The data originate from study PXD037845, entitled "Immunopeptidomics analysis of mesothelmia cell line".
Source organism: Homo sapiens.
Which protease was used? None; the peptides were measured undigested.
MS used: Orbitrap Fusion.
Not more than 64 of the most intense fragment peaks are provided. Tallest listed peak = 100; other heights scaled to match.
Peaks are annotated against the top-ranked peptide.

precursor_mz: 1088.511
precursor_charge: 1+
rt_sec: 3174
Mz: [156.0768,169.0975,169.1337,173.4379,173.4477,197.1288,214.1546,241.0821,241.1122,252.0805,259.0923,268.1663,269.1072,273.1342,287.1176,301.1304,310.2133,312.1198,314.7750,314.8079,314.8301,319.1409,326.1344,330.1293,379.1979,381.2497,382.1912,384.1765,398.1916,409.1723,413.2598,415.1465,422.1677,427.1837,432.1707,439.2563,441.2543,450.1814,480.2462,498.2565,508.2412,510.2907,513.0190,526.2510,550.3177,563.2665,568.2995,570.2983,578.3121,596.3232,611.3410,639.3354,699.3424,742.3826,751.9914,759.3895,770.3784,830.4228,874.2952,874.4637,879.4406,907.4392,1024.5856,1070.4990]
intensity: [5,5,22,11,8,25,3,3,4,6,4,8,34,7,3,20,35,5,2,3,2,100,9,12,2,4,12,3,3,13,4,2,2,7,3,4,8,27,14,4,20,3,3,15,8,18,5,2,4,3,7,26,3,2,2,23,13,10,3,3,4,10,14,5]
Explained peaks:
* 319.14 = y2
* 310.21 = internal-PVL
* 269.11 = internal-MH
* 450.18 = y3
* 639.34 = b6
* 197.13 = internal-PV
* 759.39 = y6
* 169.13 = internal-PV-CO
* 508.24 = b5-H2O
* 301.13 = y2-H2O
* 563.27 = y4
* 526.25 = b5
* 770.38 = b7
* 409.17 = b4-H2O
* 382.19 = internal-LMH
* 330.13 = b3
* 830.42 = y7
* 907.44 = b8
* 268.17 = internal-APV
* 441.25 = internal-PVLM
* 611.34 = a6
* 427.18 = b4
* 1070.50 = precursor-H2O
* 169.10 = internal-AP
* 498.26 = a5
* 879.44 = a8
* 381.25 = internal-APVL
* 259.09 = b2
* 578.31 = internal-PVLMH
* 241.11 = internal-MH-CO
* 432.17 = y3-H2O
* 742.38 = a7
Hits:
1) EEAPVLMHY | 99%
PTMs: none; Monoisotopic mass: 1087.5008 Da; Explained intensity: 77%; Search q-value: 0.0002; Protein's organism: Homo sapiens; Residues whose order the peaks leave open: none